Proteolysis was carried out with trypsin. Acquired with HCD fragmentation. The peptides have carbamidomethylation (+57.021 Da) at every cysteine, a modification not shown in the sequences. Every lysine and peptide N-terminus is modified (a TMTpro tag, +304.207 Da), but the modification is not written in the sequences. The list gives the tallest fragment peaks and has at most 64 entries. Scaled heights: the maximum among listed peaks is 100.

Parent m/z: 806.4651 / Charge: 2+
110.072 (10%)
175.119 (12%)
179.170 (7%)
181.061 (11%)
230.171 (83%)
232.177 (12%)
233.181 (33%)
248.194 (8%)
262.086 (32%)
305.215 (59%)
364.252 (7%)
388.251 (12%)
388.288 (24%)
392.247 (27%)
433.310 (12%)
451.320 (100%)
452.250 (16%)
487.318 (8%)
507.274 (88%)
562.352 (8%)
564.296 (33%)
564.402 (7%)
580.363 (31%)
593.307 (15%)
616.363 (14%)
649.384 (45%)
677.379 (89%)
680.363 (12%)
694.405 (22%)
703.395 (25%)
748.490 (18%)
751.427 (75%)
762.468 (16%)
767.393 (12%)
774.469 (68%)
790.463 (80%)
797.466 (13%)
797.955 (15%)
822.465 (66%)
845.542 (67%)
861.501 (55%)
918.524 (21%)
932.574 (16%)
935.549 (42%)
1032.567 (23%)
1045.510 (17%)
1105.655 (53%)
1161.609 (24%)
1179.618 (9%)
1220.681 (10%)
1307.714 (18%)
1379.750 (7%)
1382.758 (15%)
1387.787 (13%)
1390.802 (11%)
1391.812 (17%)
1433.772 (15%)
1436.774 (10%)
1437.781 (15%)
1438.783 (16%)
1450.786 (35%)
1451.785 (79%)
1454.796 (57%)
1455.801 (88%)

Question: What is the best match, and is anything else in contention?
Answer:
- M[+15.9949]VESPPSLK | 0.99

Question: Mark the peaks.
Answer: [(305.22, "intact tag"), (433.31, "y(1)-H2O"), (451.32, "y(1)"), (452.25, "b(1)"), (487.32, "b(2)-CH4SO"), (564.40, "y(2)"), (616.36, "b(3)-CH4SO"), (680.36, "b(3)"), (703.40, "b(4)-CH4SO"), (748.49, "y(4)"), (767.39, "b(4)"), (774.47, "precursor-CH4SO++"), (797.47, "precursor-H2O++"), (797.96, "precursor-NH3++"), (845.54, "y(5)"), (932.57, "y(6)"), (1161.61, "b(8)")]